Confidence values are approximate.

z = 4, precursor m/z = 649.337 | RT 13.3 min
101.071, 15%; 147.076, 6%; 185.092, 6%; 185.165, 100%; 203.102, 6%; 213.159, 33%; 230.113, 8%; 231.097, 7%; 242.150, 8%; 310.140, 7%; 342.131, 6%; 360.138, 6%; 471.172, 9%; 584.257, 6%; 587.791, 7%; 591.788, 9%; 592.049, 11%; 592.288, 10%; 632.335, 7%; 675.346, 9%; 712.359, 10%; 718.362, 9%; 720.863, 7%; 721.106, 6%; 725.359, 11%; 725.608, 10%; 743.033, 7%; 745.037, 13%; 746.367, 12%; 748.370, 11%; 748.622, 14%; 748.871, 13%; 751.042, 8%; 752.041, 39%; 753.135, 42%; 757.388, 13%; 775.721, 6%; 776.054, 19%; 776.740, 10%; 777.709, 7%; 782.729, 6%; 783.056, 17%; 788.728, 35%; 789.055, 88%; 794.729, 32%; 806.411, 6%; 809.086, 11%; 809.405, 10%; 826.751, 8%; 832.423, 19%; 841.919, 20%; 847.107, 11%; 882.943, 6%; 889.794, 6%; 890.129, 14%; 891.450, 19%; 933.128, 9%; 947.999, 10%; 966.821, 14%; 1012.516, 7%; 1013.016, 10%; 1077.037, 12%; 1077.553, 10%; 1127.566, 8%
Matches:
#1 VLQTEELVANKQQRETKNSHQN (0.90)
Mods: none
Calculated monoisotopic mass: 2593.3208 Da
Share of listed intensity explained: 39%
Bonds covered: 8 of 21
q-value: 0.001
Protein match: Semenogelin-1 (SEMG1, P04279)
Taxon: Homo sapiens
Specificity: one end was not made by the enzyme
Order not shown by the fragments: A9-N22
Peaks accounted for:
101.071	imm(Q)
185.165	a2
213.159	b2
342.131	int. TEE-H2O
360.138	int. TEE
632.335	y16 3+
675.346	y17 3+
718.362	y18 3+
752.041	y19 3+
794.729	y20 3+
832.423	y21 3+
841.919	y14 2+
882.943	y15-NH3 2+
891.450	y15 2+
947.999	y16 2+
1012.516	y17 2+
1013.016	y17 2+ M+1
1077.037	y18 2+
1127.566	y19 2+

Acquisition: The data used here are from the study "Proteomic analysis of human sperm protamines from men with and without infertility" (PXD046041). The sample analysed here came from Homo sapiens. Sample details: material: sperm; extract: acid-extracted protamines, gel bands of protamine 1 and 2. The peptides result from digestion with chymotrypsin. MS/MS acquired on Orbitrap Fusion Lumos.